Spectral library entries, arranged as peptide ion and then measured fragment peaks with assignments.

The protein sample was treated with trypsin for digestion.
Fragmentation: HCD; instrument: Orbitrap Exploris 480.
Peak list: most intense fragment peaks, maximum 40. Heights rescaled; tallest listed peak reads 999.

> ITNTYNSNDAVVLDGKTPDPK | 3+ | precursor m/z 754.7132
129.102: 112 = y(1)-H2O, 136.076: 69 = immonium Y, 142.122: 55, 147.113: 86 = y(1), 175.119: 84, 187.144: 169 = a(2)
188.103: 54 = internal TN-CO, 201.123: 85, 215.139: 148 = b(2), 216.098: 116 = internal TN, 226.155: 79 = y(2)-H2O, 244.095: 114
244.165: 999 = y(2), 311.171: 65 = b(3)-H2O, 329.182: 54 = b(3), 357.176: 111, 372.224: 87, 375.186: 65
456.246: 67 = y(4), 575.778: 63, 576.279: 67, 614.273: 118, 684.367: 183, 696.840: 157
697.341: 201, 727.360: 126, 742.411: 80 = y(7), 745.847: 129, 746.343: 135, 826.430: 105
835.424: 83 = y(16)++, 847.433: 83, 857.436: 279 = y(8), 916.955: 77 = y(17)++, 934.465: 118, 970.521: 213 = y(9)
1021.494: 297, 1069.589: 167 = y(10), 1134.576: 182, 1426.685: 60
Match confidence: firm, 99%

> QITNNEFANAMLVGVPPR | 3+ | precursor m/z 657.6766
104.053: 302 = immonium M, 120.081: 228 = immonium F, 129.102: 108, 136.076: 88, 147.113: 98, 159.091: 130
175.119: 112 = y(1), 183.149: 113, 186.089: 104 = internal AN, 186.123: 314, 211.144: 148, 214.118: 110
217.137: 107 = internal ML-CO, 245.132: 134 = internal ML, 352.198: 98 = y(3)-NH3, 369.224: 589 = y(3), 398.182: 123, 402.235: 91
465.758: 172, 468.294: 137 = y(4), 516.742: 147, 525.314: 999 = y(5), 543.253: 216, 552.258: 453
571.286: 92 = b(5), 624.382: 655 = y(6), 691.860: 127 = y(13)-H2O++, 692.361: 263 = y(13)-NH3++, 700.323: 157 = b(6), 716.375: 101
737.467: 390 = y(7), 764.951: 346, 765.895: 246, 868.508: 173 = y(8), 930.508: 99, 987.535: 98
1086.487: 195 = b(10)-NH3, 1103.512: 204 = b(10), 1219.701: 90, 1234.552: 97 = b(11)
Match confidence: firm, 99%

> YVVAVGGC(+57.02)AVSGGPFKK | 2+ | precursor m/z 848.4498
129.102: 133 = y(1)-H2O, 129.400: 43, 136.076: 193 = immonium Y, 147.113: 96 = y(1), 171.113: 76 = internal VA, 175.119: 44
235.144: 361 = a(2), 263.139: 563 = b(2), 270.181: 108 = internal VVA, 334.175: 97, 347.202: 95, 362.208: 376 = b(3)
405.250: 111 = y(3)-NH3, 433.244: 513 = b(4), 490.268: 52, 504.318: 66 = a(5), 519.330: 49 = y(4), 532.314: 78 = b(5)
576.350: 43 = y(5), 577.339: 102, 582.797: 76 = y(12)++, 632.328: 112 = y(13)++, 633.372: 78 = y(6), 667.848: 190 = y(14)++
717.381: 282 = y(15)++, 717.882: 316 = y(15)++ isotope, 720.404: 198 = y(7), 819.471: 72 = y(8), 820.467: 83, 831.407: 62
839.932: 53 = prec-NH3++, 890.520: 82, 1050.535: 91 = y(10), 1107.563: 213 = y(11), 1164.583: 999 = y(12), 1263.651: 350 = y(13)
1334.689: 273 = y(14), 1433.758: 126 = y(15), 1434.761: 131 = y(15) isotope, 1435.747: 52
Match confidence: firm, 99%